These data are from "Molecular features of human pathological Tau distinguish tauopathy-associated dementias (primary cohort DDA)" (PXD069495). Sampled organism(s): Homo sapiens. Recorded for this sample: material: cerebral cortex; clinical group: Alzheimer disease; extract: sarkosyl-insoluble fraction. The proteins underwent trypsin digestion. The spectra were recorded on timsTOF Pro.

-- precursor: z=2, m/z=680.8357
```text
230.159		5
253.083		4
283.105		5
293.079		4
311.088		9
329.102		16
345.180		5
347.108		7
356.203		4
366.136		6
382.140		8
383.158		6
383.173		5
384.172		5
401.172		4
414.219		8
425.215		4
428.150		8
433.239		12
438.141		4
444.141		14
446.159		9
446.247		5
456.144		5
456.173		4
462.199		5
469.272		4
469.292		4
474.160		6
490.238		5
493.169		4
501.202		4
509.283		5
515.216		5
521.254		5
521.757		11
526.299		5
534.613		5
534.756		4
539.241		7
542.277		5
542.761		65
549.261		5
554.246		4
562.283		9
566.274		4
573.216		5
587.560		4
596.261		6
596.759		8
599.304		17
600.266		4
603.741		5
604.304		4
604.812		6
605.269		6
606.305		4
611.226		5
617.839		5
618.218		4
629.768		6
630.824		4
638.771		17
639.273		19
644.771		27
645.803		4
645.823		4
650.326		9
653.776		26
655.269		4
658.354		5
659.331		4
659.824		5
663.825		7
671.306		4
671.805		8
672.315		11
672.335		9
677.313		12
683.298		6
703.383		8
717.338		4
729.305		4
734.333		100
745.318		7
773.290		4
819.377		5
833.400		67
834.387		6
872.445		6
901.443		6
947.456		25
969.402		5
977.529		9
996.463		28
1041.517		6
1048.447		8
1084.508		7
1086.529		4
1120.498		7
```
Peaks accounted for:
y9++ 542.761
y8 947.456
y10++ 599.304
precursor-NH3++ 672.315
y6 703.383
b3 414.219
y9 1084.508
b6 745.318
y3 446.247
Likeliest peptide: YLHDESGLNR[Deamidated]R (95%)
Elemental formula: C57H89N19O20; Bonds covered: 6 of 10; Protein match: Septin-2 (SEPTIN2, Q15019); Neutral mass: 1359.657 Da